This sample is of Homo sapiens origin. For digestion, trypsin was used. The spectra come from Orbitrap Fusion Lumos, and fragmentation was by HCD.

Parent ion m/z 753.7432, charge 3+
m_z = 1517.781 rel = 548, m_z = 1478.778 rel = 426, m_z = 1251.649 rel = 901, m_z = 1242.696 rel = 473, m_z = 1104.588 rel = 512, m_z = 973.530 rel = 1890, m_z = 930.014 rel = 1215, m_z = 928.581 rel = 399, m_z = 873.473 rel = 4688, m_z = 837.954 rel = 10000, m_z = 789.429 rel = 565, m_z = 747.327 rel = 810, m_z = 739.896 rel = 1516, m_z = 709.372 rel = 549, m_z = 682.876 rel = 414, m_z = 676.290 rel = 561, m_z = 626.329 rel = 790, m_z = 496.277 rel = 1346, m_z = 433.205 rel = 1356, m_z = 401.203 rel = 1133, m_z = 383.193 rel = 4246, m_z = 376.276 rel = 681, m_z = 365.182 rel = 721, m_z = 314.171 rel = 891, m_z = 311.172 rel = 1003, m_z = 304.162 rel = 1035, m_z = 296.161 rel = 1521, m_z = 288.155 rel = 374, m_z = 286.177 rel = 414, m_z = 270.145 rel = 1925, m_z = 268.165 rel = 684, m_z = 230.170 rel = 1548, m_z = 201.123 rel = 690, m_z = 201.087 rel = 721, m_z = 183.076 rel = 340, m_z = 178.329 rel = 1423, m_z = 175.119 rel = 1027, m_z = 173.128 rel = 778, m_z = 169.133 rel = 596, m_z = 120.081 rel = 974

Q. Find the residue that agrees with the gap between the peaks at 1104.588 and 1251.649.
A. The observed gap, 147.061, agrees with the residue mass of phenylalanine (F), 147.068.

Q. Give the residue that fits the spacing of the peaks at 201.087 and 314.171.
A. Taking the difference yields 113.084, in agreement with leucine or isoleucine (L/I), residue mass 113.084.

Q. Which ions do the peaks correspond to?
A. 120.081 (immonium F) | 173.128 (int(SL-CO)) | 175.119 (y1+) | 183.076 (b2-H2O+) | 201.087 (b2+) | 201.123 (int(SL)) | 230.170 (tag ion) | 268.165 (int(APV)) | 270.145 (int(SLS-H2O)) | 286.177 (a3+) | 288.155 (int(SLS)) | 296.161 (b3-H2O+) | 304.162 (y2+) | 311.172 (int(PVN)) | 314.171 (b3+) | 383.193 (b4-H2O+) | 401.203 (b4+) | 433.205 (y3+) | 496.277 (b5-H2O+) | 626.329 (y9++) | 676.290 (y6+) | 682.876 (y10++) | 739.896 (y11++) | 747.327 (y7+) | 789.429 (y12++) | 837.954 (y13++) | 873.473 (y14++) | 928.581 (int(PVNIFK[+229.1629])) | 930.014 (y15++) | 973.530 (y16++) | 1104.588 (y8+) | 1251.649 (y9+) | 1478.778 (y11+)

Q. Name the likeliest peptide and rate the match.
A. [+42.0106]-ASLSLAPVNIFK[+229.1629]AGADEER
Reliability: secure
Also possible: none in contention

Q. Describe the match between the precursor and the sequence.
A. Theoretical m/z 753.7443; mass error -1.4 ppm.